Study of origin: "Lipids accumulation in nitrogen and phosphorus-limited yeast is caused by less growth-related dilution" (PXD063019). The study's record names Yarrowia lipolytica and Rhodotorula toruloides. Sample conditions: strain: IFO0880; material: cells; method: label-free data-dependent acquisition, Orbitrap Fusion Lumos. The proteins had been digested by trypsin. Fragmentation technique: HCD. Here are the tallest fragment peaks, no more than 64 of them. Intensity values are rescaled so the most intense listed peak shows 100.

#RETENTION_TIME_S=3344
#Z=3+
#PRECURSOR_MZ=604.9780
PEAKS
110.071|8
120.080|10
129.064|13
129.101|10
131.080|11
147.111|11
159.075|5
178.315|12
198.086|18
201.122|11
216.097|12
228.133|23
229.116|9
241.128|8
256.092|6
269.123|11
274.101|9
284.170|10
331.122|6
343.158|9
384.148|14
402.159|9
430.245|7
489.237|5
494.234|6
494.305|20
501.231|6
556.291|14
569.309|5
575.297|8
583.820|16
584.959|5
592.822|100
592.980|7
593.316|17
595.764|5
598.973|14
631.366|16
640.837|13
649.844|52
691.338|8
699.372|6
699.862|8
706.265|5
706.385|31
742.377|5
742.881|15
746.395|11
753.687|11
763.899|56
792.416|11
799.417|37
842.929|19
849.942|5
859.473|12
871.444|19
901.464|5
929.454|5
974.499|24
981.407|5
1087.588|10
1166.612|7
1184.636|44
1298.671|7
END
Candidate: AGSADLNPLDLDHPIHK, probability 0.99
Modifications: none
Molecular formula: C79H125N23O26
Theoretical neutral mass: 1811.9166 Da
Precursor error: -2.4 ppm
Share of listed intensity explained: 80%
Cleavages seen: 15 of 16
From protein: Mitochondrial ribosomal subunit protein-domain containing protein (FGENESH: predicted gene_7.317, A0A0K3CLH9)
Location: 33-49
Observed mass: 1811.912 Da
Stretches of unproven order: P14-I15
Peak labels: y1 (147.111) | y2 (284.170) | y4 (494.305) | y5 (631.366) | y6 (746.395) | y7 (859.473) | y7(2+) (430.245) | y8 (974.499) | y9 (1087.588) | y10 (1184.636) | y10(2+) (592.822) | y11 (1298.671) | y11(2+) (649.844) | y12(2+) (706.385) | y13(2+) (763.899) | y14(2+) (799.417) | y15(2+) (842.929) | y16(2+) (871.444) | b2 (129.064) | b3 (216.097) | b5 (402.159) | y1-18 (129.101) | y10-18 (1166.612) | y10-18(2+) (583.820) | y11-18(2+) (640.837) | b3-18 (198.086) | b4-18 (269.123) | b5-18 (384.148) | prec-18(3+) (598.973) | internal SA-28 (131.080) | internal SA (159.075) | internal DL-28 (201.122) | internal LN (228.133) | internal DL (229.116) | internal SAD-18 (256.092) | internal SAD (274.101) | internal GSAD (331.122) | internal DLN (343.158) | internal PLDLDH (691.338) | imm. H (110.071)